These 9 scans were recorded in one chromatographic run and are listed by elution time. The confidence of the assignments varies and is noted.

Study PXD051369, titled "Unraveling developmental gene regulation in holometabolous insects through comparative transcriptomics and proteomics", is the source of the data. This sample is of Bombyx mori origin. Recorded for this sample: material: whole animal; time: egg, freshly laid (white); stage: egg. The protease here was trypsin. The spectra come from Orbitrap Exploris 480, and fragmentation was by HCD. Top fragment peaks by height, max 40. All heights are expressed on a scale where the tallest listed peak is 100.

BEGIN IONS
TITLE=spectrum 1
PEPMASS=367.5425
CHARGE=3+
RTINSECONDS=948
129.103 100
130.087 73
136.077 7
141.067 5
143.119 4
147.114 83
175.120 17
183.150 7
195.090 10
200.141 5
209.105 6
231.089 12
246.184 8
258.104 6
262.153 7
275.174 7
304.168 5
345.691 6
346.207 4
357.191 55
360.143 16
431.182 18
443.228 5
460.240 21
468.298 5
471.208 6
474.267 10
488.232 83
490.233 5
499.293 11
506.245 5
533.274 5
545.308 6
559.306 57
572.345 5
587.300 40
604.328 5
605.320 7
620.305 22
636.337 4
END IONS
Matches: unassigned

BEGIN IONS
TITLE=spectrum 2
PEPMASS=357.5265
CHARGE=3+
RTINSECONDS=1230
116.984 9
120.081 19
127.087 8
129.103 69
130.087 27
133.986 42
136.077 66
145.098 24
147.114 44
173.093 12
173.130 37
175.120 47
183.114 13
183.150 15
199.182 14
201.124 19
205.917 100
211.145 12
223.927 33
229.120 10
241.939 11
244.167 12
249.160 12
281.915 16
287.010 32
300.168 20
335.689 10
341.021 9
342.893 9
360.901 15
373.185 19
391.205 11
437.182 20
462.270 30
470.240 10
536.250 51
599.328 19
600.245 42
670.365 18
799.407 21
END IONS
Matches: {"ATVEAHSTVR": "99%"}
Modifications: none; Chemical formula: C44H75N15O16; Bond coverage: 6 of 9
Annotation: 145.098 a2+ | 173.093 b2+ | 175.120 y1+ | 244.167 a3+ | 300.168 y5++ | 335.689 y6++ | 391.205 y7-H2O++ | 462.270 y4+ | 599.328 y5+ | 670.365 y6+ | 799.407 y7+

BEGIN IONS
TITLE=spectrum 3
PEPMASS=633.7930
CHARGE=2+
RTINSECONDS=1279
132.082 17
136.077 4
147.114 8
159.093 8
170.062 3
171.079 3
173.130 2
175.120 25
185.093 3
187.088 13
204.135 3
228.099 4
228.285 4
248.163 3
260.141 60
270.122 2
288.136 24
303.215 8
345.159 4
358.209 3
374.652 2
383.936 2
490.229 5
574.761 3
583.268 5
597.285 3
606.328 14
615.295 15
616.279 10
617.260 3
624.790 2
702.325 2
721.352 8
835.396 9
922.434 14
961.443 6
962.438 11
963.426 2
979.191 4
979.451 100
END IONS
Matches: {"TWGSNDSSEKR": "99%"}
Modifications: none; Chemical formula: C51H79N17O21; Bond coverage: 8 of 10
Annotation: 159.093 W immonium | 175.120 y1+ | 260.141 a2+ | 270.122 b2-H2O+ | 288.136 b2+ | 303.215 y2+ | 345.159 b3+ | 490.229 y9++ | 574.761 y10-NH3++ | 583.268 y10++ | 606.328 y5+ | 624.790 precursor-H2O++ | 721.352 y6+ | 835.396 y7+ | 922.434 y8+ | 961.443 y9-H2O+ | 979.451 y9+

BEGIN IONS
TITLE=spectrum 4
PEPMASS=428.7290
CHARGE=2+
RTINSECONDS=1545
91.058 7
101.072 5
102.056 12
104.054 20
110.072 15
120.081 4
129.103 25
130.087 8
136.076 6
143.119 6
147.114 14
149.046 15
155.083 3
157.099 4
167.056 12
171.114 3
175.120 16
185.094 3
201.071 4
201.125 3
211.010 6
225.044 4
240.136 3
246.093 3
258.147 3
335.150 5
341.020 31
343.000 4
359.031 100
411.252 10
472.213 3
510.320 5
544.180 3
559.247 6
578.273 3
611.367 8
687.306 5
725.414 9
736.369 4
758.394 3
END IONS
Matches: {"MNTVHVR": "99%"}
Modifications: none; Chemical formula: C35H61N13O10S; Bond coverage: 5 of 6; Protein match: UDP-galactose 4-epimerase (692916, Q2F5U7)
Annotation: 104.054 M immonium | 110.072 H immonium | 175.120 y1+ | 246.093 b2+ | 411.252 y3+ | 510.320 y4+ | 611.367 y5+ | 725.414 y6+

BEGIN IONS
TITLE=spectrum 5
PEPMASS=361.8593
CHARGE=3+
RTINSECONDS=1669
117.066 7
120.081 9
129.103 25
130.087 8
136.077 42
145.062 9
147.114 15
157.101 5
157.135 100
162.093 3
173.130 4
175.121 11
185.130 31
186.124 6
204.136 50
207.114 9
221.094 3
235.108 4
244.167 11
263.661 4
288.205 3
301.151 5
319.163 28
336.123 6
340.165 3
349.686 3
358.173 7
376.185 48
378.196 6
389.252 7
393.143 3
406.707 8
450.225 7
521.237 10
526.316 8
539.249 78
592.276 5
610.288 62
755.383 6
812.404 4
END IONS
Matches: {"ALSGGGDHTLR": "99%"}
Modifications: none; Chemical formula: C44H74N16O16; Bond coverage: 8 of 10; Protein match: Gem-associated protein 5 (A0A8R2DLY2)
Annotation: 157.135 a2+ | 175.121 y1+ | 185.130 b2+ | 186.124 y3-H2O++ | 244.167 a3+ | 263.661 y4++ | 288.205 y2+ | 349.686 y6++ | 378.196 y7++ | 389.252 y3+ | 406.707 y8++ | 450.225 y9++ | 526.316 y4+ | 755.383 y7+ | 812.404 y8+

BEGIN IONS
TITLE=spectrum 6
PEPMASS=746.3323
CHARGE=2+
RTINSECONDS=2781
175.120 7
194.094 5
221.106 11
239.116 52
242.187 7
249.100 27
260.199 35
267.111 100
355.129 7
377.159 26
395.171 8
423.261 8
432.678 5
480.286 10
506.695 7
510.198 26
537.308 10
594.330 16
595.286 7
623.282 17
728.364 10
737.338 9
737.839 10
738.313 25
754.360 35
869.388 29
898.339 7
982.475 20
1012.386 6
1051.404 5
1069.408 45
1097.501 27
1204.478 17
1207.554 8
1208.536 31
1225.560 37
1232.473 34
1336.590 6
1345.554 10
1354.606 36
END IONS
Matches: {"HEQDIDC(cam)GGGYLK": "99%"}
Modifications: carbamidomethylation on C7; Chemical formula: C62H94N18O23S; Bond coverage: 12 of 12; Protein match: Calreticulin (crt, Q7Z1E6)
Annotation: 239.116 a2+ | 242.187 y2-H2O+ | 249.100 b2-H2O+ | 260.199 y2+ | 267.111 b2+ | 377.159 b3-H2O+ | 395.171 b3+ | 423.261 y3+ | 480.286 y4+ | 506.695 b9++ | 510.198 b4+ | 537.308 y5+ | 594.330 y6+ | 595.286 a5+ | 623.282 b5+ | 737.338 precursor-H2O++ | 737.839 precursor-H2O++ isotope | 738.313 b6+ | 754.360 y7+ | 869.388 y8+ | 898.339 b7+ | 982.475 y9+ | 1012.386 b9+ | 1051.404 b10-H2O+ | 1069.408 b10+ | 1097.501 y10+ | 1204.478 a11+ | 1207.554 y11-H2O+ | 1208.536 y11-NH3+ | 1225.560 y11+ | 1232.473 b11+ | 1336.590 y12-H2O+ | 1345.554 b12+ | 1354.606 y12+

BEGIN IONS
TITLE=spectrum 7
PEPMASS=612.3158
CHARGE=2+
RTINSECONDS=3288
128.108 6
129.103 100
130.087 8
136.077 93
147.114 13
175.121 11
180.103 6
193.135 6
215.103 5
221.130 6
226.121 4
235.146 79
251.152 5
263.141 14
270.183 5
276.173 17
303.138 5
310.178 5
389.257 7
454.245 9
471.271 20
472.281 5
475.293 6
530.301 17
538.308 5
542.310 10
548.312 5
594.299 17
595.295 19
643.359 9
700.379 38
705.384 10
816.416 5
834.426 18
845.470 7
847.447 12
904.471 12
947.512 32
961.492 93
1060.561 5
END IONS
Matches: {"YVGGFGTAPQAR": "99%"}
Modifications: none; Chemical formula: C55H82N16O16; Bond coverage: 9 of 11; Protein match: Derlin (693079, Q2F6B5)
Annotation: 136.077 Y immonium | 175.121 y1+ | 226.121 int PQ | 235.146 a2+ | 263.141 b2+ | 454.245 y4-NH3+ | 471.271 y4+ | 542.310 y5+ | 643.359 y6+ | 700.379 y7+ | 847.447 y8+ | 904.471 y9+ | 961.492 y10+ | 1060.561 y11+
Another precursor seems to contribute: FKIETETNLK (2+, m/z 611.84): 147.114 y1+ | 276.173 b2+ | 389.257 b3+ | 475.293 y4+ | 705.384 y6+ | 834.426 y7+ | 947.512 y8+

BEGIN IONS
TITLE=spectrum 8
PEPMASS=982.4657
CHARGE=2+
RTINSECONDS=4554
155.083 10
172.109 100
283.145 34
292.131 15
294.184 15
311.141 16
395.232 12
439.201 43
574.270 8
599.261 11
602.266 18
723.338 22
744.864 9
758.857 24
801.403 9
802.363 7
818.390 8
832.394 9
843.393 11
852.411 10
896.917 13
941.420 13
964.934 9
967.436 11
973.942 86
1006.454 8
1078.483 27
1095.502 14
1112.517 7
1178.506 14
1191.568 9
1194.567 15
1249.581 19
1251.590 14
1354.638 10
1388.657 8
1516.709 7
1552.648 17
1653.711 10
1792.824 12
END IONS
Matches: {"RGEPDDDIITIQGYEDK": "60%", "DVNVHNPETKDQNYYK": "10%"}
Annotation (top candidate): 802.363 y14-H2O++ | 843.393 b15-NH3++ | 852.411 y7+ | 973.942 precursor-NH3++ | 1095.502 b10-NH3+ | 1112.517 b10+

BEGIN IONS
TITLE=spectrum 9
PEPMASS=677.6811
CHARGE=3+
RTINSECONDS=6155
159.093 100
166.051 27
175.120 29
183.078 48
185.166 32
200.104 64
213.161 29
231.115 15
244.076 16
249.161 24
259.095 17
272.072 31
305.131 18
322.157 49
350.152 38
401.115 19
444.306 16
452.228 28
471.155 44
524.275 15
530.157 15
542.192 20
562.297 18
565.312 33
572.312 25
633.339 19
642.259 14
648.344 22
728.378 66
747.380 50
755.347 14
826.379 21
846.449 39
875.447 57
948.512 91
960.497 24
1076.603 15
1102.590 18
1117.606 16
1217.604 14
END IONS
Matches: {"(pyro)-QFNDALELGTIVNASGDRK": "90%"}
Modifications: cyclisation to pyroglutamate on the N-terminus; Chemical formula: C87H139N25O31; Bond coverage: 6 of 18
Annotation: 231.115 a2+ | 471.155 b4-NH3+ | 542.192 b5-NH3+ | 562.297 y5+ | 633.339 y6+ | 747.380 y7+ | 846.449 y8+ | 960.497 y18++ | 1117.606 y11+
Another precursor seems to contribute: AQWYLQPAKYDKDNLFYIYNR (4+, m/z 678.10): 175.120 y1+ | 200.104 b2+ | 452.228 y3+ | 565.312 y4+ | 728.378 y5+ | 875.447 y6+ | 1217.604 y9+